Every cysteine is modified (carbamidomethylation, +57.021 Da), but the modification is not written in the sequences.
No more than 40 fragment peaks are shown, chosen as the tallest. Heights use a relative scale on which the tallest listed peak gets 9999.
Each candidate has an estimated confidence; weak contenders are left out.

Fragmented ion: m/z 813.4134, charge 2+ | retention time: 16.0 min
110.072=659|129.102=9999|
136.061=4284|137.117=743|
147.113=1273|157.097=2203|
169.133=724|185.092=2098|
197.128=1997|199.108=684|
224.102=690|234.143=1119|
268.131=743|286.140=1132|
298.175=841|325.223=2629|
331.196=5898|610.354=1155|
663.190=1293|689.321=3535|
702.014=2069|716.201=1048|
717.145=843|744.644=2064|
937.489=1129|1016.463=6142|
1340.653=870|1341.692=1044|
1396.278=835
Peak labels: 129.102 [y1-H2O]; 147.113 [y1]; 157.097 [a2]; 169.133 [internal-PV-CO]; 185.092 [b2]; 197.128 [internal-PV]; 199.108 [internal-PT]; 234.143 [y2]; 268.131 [b3-H2O]; 286.140 [b3]; 298.175 [internal-TPV]; 325.223 [internal-PVK]; 331.196 [y3]; 610.354 [b6]; 689.321 [y6]; 937.489 [b9]; 1016.463 [y9]
Peptide call: SPTPVKPTEPCTPSK
Confidence: 0.99
Mods: only the fixed ones | Formula: C70H116N18O24S | Monoisotopic mass: 1624.8131 Da | Intensity explained: 72% | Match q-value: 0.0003 | Source protein: BCL-6 corepressor-like protein 1 (BCORL1, Q5H9F3) | Residues: 1450-1464

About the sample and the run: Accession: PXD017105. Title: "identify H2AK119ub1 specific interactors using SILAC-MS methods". The origin of the sample is Homo sapiens. Sample conditions: strain: HEK293T; material: nuclear extract pull-down; extract: mononucleosome pull-down, in-gel digest; bait: H2AK119ub1 mononucleosome and unmodified H2A mononucleosome mixed. The digesting enzyme was trypsin. Fragmentation by HCD; spectra measured on Q Exactive.